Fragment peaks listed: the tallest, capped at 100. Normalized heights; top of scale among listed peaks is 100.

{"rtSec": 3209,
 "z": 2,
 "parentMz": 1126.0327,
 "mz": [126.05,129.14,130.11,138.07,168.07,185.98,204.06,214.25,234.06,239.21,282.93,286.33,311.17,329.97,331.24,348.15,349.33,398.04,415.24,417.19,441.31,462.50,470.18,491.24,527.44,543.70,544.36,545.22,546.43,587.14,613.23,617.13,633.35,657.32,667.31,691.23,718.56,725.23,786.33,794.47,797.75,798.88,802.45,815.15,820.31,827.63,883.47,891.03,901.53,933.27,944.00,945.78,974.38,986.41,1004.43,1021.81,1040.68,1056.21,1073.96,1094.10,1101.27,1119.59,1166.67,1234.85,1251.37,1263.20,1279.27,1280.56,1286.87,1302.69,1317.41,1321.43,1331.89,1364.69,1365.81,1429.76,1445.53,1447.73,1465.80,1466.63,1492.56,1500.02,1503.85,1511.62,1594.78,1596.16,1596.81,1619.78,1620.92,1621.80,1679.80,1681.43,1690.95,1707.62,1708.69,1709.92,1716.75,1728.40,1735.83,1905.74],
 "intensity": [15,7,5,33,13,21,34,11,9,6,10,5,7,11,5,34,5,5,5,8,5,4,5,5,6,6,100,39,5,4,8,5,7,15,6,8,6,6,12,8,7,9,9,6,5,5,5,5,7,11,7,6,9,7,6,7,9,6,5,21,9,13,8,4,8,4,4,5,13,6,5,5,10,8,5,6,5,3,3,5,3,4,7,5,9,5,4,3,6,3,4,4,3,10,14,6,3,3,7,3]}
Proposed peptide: AKEGMDGDEAQFSVEIPVNSK (99%)
Formula: C95H151N25O36S
Mass error: +1.5 ppm
Explained intensity: 33%
Bonds covered: 10 of 20
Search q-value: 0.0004
Order taken from the database: A1-D6, G7-D8, F12-V14, P17-V18, S20-K21
Peak identities: 234.06 [y2] | 348.15 [y3] | 544.36 [y5] | 657.32 [y6] | 786.33 [y7] | 1119.59 [y10] | 1447.73 [y13] | 1619.78 [y15] | 933.27 [b9] | 1004.43 [b10] | 1594.78 [b15] | 1707.62 [b16] | 1716.75 [y16-18] | 1905.74 [y18-17] | 311.17 [b3-18] | 986.41 [b10-18] | 1251.37 [a12] | 545.22 [y5 iso1]

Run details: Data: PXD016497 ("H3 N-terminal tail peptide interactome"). Biological source: Xenopus laevis. Protease for the digest: trypsin. Spectra were recorded on Orbitrap Fusion using HCD fragmentation. MS2 resolution: low (0.5 m/z tolerance).